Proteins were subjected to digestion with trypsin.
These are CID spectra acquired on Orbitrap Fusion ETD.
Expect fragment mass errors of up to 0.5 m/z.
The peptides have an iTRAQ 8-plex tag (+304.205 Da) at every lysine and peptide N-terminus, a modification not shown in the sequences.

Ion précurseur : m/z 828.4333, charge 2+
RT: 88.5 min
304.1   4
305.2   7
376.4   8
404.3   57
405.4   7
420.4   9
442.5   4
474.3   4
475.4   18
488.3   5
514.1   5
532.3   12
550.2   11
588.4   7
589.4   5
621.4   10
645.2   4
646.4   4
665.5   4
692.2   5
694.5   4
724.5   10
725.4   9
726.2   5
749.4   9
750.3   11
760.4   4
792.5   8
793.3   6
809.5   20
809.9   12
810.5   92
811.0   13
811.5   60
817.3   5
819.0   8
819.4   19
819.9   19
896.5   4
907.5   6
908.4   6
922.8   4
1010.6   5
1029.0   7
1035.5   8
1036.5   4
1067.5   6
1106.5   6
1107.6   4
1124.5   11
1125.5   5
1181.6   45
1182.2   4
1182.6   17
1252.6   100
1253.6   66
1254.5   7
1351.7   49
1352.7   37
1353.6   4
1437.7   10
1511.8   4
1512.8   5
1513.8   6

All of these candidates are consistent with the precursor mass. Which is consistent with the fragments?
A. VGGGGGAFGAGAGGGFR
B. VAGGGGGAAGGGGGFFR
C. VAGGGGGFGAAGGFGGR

C
Matching b and y ions: 9 for A, 12 for B and 19 for C.

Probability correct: 0.99
Peak assignments: 376.4 [a1] | 404.3 [b1] | 405.4 [b1 M+1] | 475.4 [b2] | 532.3 [b3] | 550.2 [y6] | 589.4 [b4] | 621.4 [y7] | 646.4 [b5] | 692.2 [y8] | 749.4 [y9] | 760.4 [b7] | 819.4 [prec-H2O++] | 896.5 [y10] | 907.5 [b8] | 1010.6 [y12] | 1035.5 [b10] | 1036.5 [b10 M+1] | 1067.5 [y13] | 1124.5 [y14] | 1125.5 [y14 M+1] | 1181.6 [y15] | 1252.6 [y16] | 1253.6 [y16 M+1]